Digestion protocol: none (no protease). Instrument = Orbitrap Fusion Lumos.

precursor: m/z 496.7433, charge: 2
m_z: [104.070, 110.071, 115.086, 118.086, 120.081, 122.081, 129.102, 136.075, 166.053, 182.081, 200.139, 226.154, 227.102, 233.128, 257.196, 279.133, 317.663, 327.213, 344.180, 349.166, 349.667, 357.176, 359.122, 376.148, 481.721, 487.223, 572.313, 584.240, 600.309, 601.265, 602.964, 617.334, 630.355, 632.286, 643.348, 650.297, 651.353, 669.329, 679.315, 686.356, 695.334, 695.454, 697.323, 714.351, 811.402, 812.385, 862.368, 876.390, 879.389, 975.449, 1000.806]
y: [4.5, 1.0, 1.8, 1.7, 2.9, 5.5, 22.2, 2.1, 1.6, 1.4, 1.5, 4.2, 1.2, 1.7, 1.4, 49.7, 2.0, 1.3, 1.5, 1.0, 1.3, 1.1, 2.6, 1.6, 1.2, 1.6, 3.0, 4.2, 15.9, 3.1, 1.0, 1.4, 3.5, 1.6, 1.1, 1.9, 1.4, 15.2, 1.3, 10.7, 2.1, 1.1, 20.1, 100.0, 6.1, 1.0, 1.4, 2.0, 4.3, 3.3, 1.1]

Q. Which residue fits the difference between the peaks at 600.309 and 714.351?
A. The distance between the peaks is 114.042, which fits the residue mass of asparagine (N), 114.043.

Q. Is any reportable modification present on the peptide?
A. No, nothing to report.

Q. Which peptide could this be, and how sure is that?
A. IGRSGENPY [confident, 99%]

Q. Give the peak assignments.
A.
- 136.08: immonium Y
- 182.08: y1
- 279.13: y2
- 327.21: b3
- 349.17: b7-NH3++
- 376.15: y3-NH3
- 572.31: a6
- 600.31: b6
- 686.36: a7
- 697.32: b7-NH3
- 714.35: b7
- 811.40: b8
- 862.37: y8-NH3
- 879.39: y8

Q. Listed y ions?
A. y1, y2 and y8.

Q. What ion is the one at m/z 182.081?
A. The m/z 182.081 peak is y1, meaning the last residue (Y), charge 1+.

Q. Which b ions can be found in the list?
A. b3, b6, b7 and b8.

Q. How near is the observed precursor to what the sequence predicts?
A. Since the calculated m/z is 496.7434, the error works out to -0.3 ppm.